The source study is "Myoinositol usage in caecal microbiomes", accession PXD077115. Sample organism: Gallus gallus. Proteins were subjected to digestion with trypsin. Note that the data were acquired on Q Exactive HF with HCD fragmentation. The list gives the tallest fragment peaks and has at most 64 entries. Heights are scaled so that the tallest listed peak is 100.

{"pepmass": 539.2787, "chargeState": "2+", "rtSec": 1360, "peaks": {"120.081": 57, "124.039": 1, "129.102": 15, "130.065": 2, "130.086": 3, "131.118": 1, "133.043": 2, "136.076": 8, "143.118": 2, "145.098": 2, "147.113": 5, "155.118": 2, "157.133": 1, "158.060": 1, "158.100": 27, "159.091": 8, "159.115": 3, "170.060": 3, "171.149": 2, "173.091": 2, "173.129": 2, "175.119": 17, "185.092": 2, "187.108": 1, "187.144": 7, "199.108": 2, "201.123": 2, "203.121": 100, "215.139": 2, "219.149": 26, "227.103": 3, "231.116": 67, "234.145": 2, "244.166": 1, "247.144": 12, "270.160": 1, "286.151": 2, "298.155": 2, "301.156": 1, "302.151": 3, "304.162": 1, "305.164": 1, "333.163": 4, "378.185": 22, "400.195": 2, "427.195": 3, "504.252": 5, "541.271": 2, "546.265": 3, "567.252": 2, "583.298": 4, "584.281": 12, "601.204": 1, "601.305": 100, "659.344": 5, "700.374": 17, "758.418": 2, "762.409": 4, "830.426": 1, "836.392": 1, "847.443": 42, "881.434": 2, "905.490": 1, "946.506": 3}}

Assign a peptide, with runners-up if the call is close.
MVFVPSNQR
Match confidence: 0.99

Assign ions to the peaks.
175.119 → y1+
504.252 → y4+
601.305 → y5+
301.156 → y5++
700.374 → y6+
847.443 → y7+
946.506 → y8+
231.116 → b2+
378.185 → b3+
286.151 → y2-NH3+
400.195 → y3-NH3+
583.298 → y5-H2O+
584.281 → y5-NH3+
203.121 → a2+
185.092 → PS internal
219.149 → VF-CO internal
247.144 → VF internal
427.195 → PSNQ internal
120.081 → imm(F)

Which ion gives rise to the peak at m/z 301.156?
The m/z 301.156 peak is y5++, meaning the last 5 residues (PSNQR), charge 2+.

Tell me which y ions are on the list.
y1, y4, y5, y6, y7 and y8.

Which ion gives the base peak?
The peak at m/z 203.121 is a2+: the first 2 residues (MV), charge 1+, minus CO.